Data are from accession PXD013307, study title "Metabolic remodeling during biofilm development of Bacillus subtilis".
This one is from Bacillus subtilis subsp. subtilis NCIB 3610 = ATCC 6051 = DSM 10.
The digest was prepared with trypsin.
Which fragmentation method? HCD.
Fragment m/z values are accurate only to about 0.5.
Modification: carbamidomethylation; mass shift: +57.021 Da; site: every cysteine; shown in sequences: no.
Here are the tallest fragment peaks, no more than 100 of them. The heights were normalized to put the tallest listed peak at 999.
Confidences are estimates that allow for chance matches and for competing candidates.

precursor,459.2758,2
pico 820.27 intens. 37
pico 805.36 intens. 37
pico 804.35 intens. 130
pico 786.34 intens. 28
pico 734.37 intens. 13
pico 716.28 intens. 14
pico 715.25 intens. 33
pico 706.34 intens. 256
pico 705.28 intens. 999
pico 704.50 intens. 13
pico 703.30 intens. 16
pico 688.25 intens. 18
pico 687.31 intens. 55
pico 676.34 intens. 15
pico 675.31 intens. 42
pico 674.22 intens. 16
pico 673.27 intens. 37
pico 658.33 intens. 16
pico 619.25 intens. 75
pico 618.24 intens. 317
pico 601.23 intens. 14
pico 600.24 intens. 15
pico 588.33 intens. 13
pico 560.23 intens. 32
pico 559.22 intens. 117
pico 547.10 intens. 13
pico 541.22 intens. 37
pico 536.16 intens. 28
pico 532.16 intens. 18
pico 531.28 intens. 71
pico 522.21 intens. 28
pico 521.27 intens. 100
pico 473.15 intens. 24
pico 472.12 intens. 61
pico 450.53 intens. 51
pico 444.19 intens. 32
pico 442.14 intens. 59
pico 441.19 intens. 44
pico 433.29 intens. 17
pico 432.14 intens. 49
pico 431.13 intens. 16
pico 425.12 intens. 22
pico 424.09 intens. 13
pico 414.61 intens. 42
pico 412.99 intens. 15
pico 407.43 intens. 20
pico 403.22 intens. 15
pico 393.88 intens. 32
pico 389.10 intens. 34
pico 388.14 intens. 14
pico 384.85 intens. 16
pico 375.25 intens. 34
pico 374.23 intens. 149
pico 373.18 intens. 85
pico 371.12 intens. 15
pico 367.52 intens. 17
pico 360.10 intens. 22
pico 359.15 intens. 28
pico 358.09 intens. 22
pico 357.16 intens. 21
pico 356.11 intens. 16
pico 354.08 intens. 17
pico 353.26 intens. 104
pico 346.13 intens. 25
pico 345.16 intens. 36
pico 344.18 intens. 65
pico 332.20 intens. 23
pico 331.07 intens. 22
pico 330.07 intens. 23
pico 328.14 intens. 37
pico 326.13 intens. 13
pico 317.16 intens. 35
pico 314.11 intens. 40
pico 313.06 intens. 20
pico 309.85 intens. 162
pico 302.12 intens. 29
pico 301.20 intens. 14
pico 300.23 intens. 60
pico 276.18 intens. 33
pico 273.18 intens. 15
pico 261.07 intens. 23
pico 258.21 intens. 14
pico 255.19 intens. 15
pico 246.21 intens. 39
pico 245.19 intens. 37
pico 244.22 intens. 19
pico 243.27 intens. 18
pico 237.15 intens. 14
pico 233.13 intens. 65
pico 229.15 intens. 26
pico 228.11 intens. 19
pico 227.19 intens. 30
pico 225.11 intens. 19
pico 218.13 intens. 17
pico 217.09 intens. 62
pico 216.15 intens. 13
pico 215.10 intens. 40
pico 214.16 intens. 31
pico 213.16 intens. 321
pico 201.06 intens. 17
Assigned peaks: 246.21 is y2 +VK; 317.16 is y3 +A; 374.23 is y4 +G; 521.27 is y5 +F; 618.24 is y6 +P; 309.85 is y6^2+; 705.28 is y7 +S; 353.26 is y7^2+; 804.35 is y8 +V; 213.16 is b2 +LV; 229.15 is y2-NH3; 357.16 is y4-NH3; 687.31 is y7-H2O; 375.25 is y4 13C; 522.21 is y5 13C; 619.25 is y6 13C; 688.25 is y7-H2O 13C; 706.34 is y7 13C; 805.36 is y8 13C
Proposed peptides:
* LVSPFGAVK 99%
Elemental formula: C44H72N10O11
Monoisotopic mass: 916.5382 Da
Share of listed intensity explained: 55%
Bond coverage: 7 of 8
Source protein: Putative formate dehydrogenase YrhE (yrhE, Q795Y4)
Taxon: Bacillus subtilis
Order taken from the database: V8-K9